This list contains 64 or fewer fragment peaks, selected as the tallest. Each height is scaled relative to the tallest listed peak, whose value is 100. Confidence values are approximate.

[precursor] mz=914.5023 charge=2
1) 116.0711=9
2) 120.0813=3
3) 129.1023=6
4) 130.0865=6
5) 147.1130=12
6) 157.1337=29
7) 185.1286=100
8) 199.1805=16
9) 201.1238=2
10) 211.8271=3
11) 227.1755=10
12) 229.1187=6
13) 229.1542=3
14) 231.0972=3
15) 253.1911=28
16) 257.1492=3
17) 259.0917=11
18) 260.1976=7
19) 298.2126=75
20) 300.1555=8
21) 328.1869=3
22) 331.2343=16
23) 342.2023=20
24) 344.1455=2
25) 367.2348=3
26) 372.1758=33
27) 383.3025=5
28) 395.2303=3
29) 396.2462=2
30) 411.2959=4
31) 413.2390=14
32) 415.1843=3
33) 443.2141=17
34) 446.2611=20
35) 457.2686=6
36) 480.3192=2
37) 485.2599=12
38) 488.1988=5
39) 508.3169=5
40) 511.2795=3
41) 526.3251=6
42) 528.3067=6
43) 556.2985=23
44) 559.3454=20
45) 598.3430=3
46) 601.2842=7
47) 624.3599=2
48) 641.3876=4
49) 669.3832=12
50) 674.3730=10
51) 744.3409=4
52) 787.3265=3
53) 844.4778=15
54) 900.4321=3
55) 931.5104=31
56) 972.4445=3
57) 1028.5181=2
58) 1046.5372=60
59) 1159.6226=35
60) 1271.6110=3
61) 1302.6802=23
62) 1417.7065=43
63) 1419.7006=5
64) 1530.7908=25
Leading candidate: IAILDE[+14.0157]IDSGLDIDALK
Estimated probability: 90%
Elemental formula: C81H138N18O29 | Calculated monoisotopic mass: 1826.9877 Da | Explained intensity: 83% | Bonds covered: 14 of 16 | Protein match: Vegetative protein 296 (sufC, P80866) | Position in protein: 168-184 | Species: Bacillus subtilis | Measured neutral mass: 1826.990 Da | Order not shown by the fragments: I1-A2, G10-L11
Assigned peaks: 129.10 y1-H2O, 130.09 y1-NH3, 147.11 y1, 157.13 a2, 185.13 b2, 199.18 IL-CO internal, 201.12 LD-CO internal, 227.18 IL internal, 229.12 LD internal, 229.15 E[+14.0157]I-CO internal, 231.10 DE[+14.0157]-CO internal, 257.15 E[+14.0157]I internal, 259.09 DE[+14.0157] internal, 260.20 y2, 298.21 b3, 300.16 IDA internal, 331.23 y3, 342.20 ILD internal, 344.15 DID internal, 372.18 LDE[+14.0157] internal, 383.30 a4, 411.30 b4, 413.24 AILD internal, 415.18 DIDA internal, 446.26 y4, 485.26 ILDE[+14.0157] internal, 508.32 b5-H2O, 526.33 b5, 559.35 y5, 641.39 a6, 669.38 b6, 674.37 y6, 844.48 y8, 931.51 y9, 1028.52 y10-H2O, 1046.54 y10, 1159.62 y11, 1302.68 y12, 1417.71 y13, 1530.79 y14

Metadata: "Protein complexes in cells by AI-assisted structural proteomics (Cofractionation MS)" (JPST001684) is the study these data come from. Species: Bacillus subtilis subsp. subtilis str. 168. Sample details: strain: 168. Cleavage enzyme: trypsin. Instrument: Q Exactive.